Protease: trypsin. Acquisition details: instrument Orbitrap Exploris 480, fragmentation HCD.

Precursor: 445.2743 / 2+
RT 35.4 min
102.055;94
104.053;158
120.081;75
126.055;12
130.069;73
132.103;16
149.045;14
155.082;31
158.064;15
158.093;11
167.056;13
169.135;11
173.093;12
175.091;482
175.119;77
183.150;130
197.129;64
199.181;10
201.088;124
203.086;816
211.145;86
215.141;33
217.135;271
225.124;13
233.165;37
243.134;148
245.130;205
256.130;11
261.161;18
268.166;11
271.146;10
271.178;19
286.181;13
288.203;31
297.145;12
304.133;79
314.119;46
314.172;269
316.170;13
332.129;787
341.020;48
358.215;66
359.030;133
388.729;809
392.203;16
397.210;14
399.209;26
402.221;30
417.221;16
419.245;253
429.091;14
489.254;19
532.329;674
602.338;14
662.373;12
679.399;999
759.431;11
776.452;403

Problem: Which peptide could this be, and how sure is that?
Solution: LPFIMIR (99%)

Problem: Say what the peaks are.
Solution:
* 104.053 = Imm-M
* 120.081 = Imm-F
* 158.093 = y1-NH3
* 175.119 = y1
* 183.150 = a2
* 211.145 = b2
* 217.135 = internal PF-CO
* 233.165 = internal FI-CO
* 245.130 = internal PF
* 261.161 = internal FI
* 271.178 = y2-NH3
* 288.203 = y2
* 358.215 = b3
* 388.729 = y6^2
* 392.203 = internal FIM
* 402.221 = y3-NH3
* 419.245 = y3
* 489.254 = internal PFIM
* 532.329 = y4
* 602.338 = b5
* 662.373 = y5-NH3
* 679.399 = y5
* 759.431 = y6-NH3
* 776.452 = y6

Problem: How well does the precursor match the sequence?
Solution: Expected m/z 445.2700; deviation +9.6 ppm.

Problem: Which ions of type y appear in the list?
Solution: y1, y2, y3, y4, y5 and y6.